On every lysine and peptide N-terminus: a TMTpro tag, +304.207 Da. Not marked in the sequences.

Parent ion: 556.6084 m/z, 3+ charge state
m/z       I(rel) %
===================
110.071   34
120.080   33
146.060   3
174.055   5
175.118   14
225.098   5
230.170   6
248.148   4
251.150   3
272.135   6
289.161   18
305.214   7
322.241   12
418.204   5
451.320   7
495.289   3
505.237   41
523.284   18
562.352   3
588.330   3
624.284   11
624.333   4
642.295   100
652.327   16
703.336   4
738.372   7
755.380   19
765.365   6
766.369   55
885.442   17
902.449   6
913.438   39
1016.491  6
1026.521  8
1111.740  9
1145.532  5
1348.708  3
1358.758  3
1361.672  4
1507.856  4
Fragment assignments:
y1+ +R: 175.118
y2+ +N: 289.161
y3+ +E: 418.204
y4+ +S: 505.237
y5+ +H: 642.295
y6+ +I: 755.380
y7+ +F: 902.449
y8+ +N: 1016.491
y9+ +E: 1145.532
b1+ +W(diox): 523.284
b2+ +E: 652.327
b3+ +N: 766.369
b4+ +F: 913.438
b5+ +I: 1026.521
y2-NH3+: 272.135
y5-H2O+: 624.284
a1+: 495.289
a2+: 624.333
a3+: 738.372
a4+: 885.442
int. HS: 225.098
int. IH: 251.150
imm(H): 110.071
imm(F): 120.080
intact tag: 305.214
Peptide call: W(diox)ENFIHSENR
Estimated probability: 0.90
Mods: dioxidation on W1
Formula: C67[13C]7H107N19[15N]2O23
Explained intensity: 86%
Cleavages seen: 9 of 9

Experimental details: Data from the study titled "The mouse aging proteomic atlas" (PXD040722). The sample is from Mus musculus. Sample conditions: strain: C57BL/6J; genotype: wild type; mixed in run: ages 6, 15, 24 and 30 months. Proteolysis: trypsin. The instrument in this experiment was Orbitrap Fusion Lumos.